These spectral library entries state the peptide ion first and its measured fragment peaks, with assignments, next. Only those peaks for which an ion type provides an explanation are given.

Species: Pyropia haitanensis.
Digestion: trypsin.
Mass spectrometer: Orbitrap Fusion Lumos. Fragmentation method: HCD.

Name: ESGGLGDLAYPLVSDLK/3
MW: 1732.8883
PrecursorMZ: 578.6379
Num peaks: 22
147.1117 10 y(1)+
183.1482 10 int(PL-CO)
211.1430 12 int(PL)
260.1965 19 y(2)+
313.1156 8 b(4)-H2O+
375.2302 5 y(3)+
386.2336 25 y(7)++
426.1974 8 b(5)-H2O+
462.2580 14 y(4)+
483.2190 5 b(6)-H2O+
512.2742 21 int(PLVSD)
561.3250 24 y(5)+
598.2509 15 b(7)-H2O+
616.2592 12 b(7)+
674.4088 18 y(6)+
711.3261 9 b(8)-H2O+
729.3462 10 b(8)+
771.4623 100 y(7)+
782.3658 17 b(9)-H2O+
800.3793 13 b(9)+
934.5280 17 y(8)+
1005.5577 5 y(9)+
Assignment confidence: 0.99

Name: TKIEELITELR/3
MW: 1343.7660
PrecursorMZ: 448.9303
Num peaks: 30
158.0907 3 y(1)-NH3+
175.1181 12 y(1)+
197.1275 6 int(IT-H2O)
203.1024 2 int(TE-CO)
215.1378 4 int(IT)
230.1498 5 b(2)+
231.0975 5 int(TE)
243.1324 5 int(IE)
259.0943 2 int(EE)
259.6502 3 y(4)++
271.1767 6 y(2)-NH3+
288.2030 35 y(2)+
307.1879 2 y(5)-H2O++
325.2223 4 b(3)-H2O+
343.2321 5 b(3)+
372.1763 12 int(IEE)
399.2320 4 y(3)-H2O+
417.2447 15 y(3)+
454.2657 3 b(4)-H2O+
472.2773 4 b(4)+
485.2636 4 int(IEEL)
500.2781 4 y(4)-H2O+
501.2683 3 y(4)-NH3+
518.2943 100 y(4)+
583.3121 6 b(5)-H2O+
601.3201 18 b(5)+
631.3778 26 y(5)+
686.4065 5 a(6)+
696.3928 7 b(6)-H2O+
714.4028 20 b(6)+
Assignment confidence: 0.99

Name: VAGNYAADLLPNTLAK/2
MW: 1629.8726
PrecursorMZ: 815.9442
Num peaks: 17
136.0752 14 imm(Y)
143.1167 11 a(2)+
147.1133 8 y(1)+
171.1118 13 b(2)+
212.1020 8 int(PN)
218.1508 8 y(2)+
243.1073 9 int(AGN)
335.1349 10 int(GNY)
342.1834 14 b(4)+
497.2719 14 int(PNTLA)
643.3809 100 y(6)+
756.4580 24 y(7)+
869.5543 15 y(8)+
984.5760 29 y(9)+
1055.6101 52 y(10)+
1126.6392 40 y(11)+
1289.7188 12 y(12)+
Assignment confidence: 0.99

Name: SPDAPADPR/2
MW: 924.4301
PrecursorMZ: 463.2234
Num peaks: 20
157.0977 9 a(2)+
175.1193 8 y(1)+
185.0925 6 b(2)+
213.0873 7 int(PD)
254.1634 2 y(2)-H2O+
255.1468 4 y(2)-NH3+
272.1727 100 y(2)+
278.1502 2 y(5)++
282.1098 5 b(3)-H2O+
284.1254 18 int(PDA)
300.1207 22 b(3)+
343.1633 5 a(4)+
353.1478 3 b(4)-H2O+
355.1635 3 int(DAPA)
371.1582 11 b(4)+
555.2913 13 y(5)+
567.2446 5 int(PDAPAD)
626.3251 6 y(6)+
654.2756 2 b(7)+
741.3546 7 y(7)+
Assignment confidence: 0.99